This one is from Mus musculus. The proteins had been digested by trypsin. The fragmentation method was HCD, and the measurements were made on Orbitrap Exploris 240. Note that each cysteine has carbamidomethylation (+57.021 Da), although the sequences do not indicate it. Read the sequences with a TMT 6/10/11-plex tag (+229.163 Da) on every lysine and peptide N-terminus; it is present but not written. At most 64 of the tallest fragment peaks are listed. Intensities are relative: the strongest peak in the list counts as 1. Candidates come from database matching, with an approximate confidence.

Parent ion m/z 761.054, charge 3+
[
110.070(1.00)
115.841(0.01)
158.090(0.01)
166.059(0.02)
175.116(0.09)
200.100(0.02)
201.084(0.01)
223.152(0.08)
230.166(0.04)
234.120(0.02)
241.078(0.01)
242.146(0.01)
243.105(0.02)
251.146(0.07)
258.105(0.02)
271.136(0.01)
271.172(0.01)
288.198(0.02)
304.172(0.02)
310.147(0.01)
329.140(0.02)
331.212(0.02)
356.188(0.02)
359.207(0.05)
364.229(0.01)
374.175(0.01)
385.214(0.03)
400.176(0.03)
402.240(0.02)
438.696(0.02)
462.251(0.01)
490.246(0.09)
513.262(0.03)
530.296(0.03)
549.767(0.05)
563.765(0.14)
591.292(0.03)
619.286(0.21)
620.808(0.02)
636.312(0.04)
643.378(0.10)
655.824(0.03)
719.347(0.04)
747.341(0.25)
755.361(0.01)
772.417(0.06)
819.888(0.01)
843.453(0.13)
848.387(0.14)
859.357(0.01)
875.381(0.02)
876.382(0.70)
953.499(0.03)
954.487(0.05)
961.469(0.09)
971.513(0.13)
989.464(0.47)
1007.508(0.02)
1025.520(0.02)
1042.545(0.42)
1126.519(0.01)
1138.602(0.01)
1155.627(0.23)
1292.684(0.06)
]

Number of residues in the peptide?
It has 17 residues.

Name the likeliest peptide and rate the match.
EMEQELHLAQAEIQNLR, probability 0.99

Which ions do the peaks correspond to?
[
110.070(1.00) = imm H
115.841(0.01) = unknown
158.090(0.01) = y1-NH3
166.059(0.02) = unknown
175.116(0.09) = y1
200.100(0.02) = internal AQ
201.084(0.01) = internal AE
223.152(0.08) = internal LH-CO
230.166(0.04) = tag ion
234.120(0.02) = unknown
241.078(0.01) = unknown
242.146(0.01) = internal IQ
243.105(0.02) = internal QN
251.146(0.07) = internal LH
258.105(0.02) = internal EQ
271.136(0.01) = internal AQA
271.172(0.01) = y2-NH3
288.198(0.02) = y2
304.172(0.02) = unknown
310.147(0.01) = unknown
329.140(0.02) = internal QAE
331.212(0.02) = a1
356.188(0.02) = internal IQN
359.207(0.05) = b1
364.229(0.01) = internal LHL
374.175(0.01) = unknown
385.214(0.03) = y3-NH3
400.176(0.03) = internal AQAE
402.240(0.02) = y3
438.696(0.02) = unknown
462.251(0.01) = a2
490.246(0.09) = b2
513.262(0.03) = y9-NH3 2+
530.296(0.03) = y4
549.767(0.05) = unknown
563.765(0.14) = b7 2+
591.292(0.03) = a3
619.286(0.21) = b3
620.808(0.02) = unknown
636.312(0.04) = unknown
643.378(0.10) = y5
655.824(0.03) = b9 2+
719.347(0.04) = a4
747.341(0.25) = b4
755.361(0.01) = unknown
772.417(0.06) = y6
819.888(0.01) = b12 2+
843.453(0.13) = y7
848.387(0.14) = a5
859.357(0.01) = b5-NH3
875.381(0.02) = unknown
876.382(0.70) = b5
953.499(0.03) = y8-H2O
954.487(0.05) = y8-NH3
961.469(0.09) = a6
971.513(0.13) = y8
989.464(0.47) = b6
1007.508(0.02) = unknown
1025.520(0.02) = y9-NH3
1042.545(0.42) = y9
1126.519(0.01) = b7
1138.602(0.01) = y10-NH3
1155.627(0.23) = y10
1292.684(0.06) = y11
]

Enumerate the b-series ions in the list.
b1, b2, b3, b4, b5, b6, b7, b9 and b12.

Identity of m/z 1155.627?
The signal at m/z 1155.627 is annotated y10: the last 10 residues (LAQAEIQNLR), charge 1+.

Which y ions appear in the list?
y1, y2, y3, y4, y5, y6, y7, y8, y9, y10 and y11.

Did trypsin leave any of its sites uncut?
The peptide contains none.